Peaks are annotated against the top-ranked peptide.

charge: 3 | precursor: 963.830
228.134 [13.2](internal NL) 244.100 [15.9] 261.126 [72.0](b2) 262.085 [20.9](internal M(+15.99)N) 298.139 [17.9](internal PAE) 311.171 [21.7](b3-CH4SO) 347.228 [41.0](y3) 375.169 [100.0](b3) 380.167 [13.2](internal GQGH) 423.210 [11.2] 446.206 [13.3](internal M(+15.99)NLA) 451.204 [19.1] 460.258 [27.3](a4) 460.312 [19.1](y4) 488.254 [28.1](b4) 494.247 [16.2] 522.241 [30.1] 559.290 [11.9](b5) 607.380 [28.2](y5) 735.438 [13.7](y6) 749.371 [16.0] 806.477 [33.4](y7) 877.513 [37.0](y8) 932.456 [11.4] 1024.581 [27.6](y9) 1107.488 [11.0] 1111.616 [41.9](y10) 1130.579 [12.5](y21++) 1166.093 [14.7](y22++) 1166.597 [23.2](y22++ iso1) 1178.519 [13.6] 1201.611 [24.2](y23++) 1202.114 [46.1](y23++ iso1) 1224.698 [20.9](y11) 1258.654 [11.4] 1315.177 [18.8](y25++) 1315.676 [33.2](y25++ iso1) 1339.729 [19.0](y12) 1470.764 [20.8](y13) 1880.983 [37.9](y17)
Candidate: LM(+15.99)NLAAGQGHPAEIMDLSFAAQFLSLK [0.99]
Modified residues: oxidation on M2 | Chemical formula: C129H205N33O38S2 | Calculated monoisotopic mass: 2888.4565 Da | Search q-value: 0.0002

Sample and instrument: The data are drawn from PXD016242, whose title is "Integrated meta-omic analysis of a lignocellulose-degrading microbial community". Recorded for this sample: organism: SEM1b microbial consortium (Ruminiclostridium thermocellum, Coprothermobacter proteolyticus, Methanothermobacter thermautotrophicus and others); material: cells from culture; medium: spruce cellulose medium; time: 13 h. Protease for the digest: trypsin. MS instrument: Q Exactive | fragmentation: HCD.